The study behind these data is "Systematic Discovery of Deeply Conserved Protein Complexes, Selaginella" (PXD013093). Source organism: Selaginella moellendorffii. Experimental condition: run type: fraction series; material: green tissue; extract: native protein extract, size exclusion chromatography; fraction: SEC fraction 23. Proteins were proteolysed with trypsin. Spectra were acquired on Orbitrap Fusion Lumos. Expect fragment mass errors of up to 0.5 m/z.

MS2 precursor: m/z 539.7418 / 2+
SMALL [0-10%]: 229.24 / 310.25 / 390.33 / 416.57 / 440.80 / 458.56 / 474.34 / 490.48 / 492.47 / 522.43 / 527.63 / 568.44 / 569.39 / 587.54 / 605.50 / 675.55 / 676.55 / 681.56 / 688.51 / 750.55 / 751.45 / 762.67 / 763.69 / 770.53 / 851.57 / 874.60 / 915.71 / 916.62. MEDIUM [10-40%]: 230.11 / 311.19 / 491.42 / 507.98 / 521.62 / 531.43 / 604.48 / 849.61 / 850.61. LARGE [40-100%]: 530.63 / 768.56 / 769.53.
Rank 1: YM(ox)SIEEYK
Est. probability: 99%
Modified residues: oxidation on M2
Chemical formula: C48H71N9O17S
Calculated mass: 1077.4689 Da
Explained intensity: 45%
Cleavages seen: 5 of 7
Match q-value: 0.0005
Observed mass: 1077.469 Da
Fragment assignments:
- 530.63: parent-H2O 2+
- 768.56: y6
- 311.19: b2
- 310.25: y2
- 915.71: y7
- 681.56: y5
- 568.44: y4
- 750.55: y6-H2O
- 458.56: y7 2+
- 916.62: y7 13C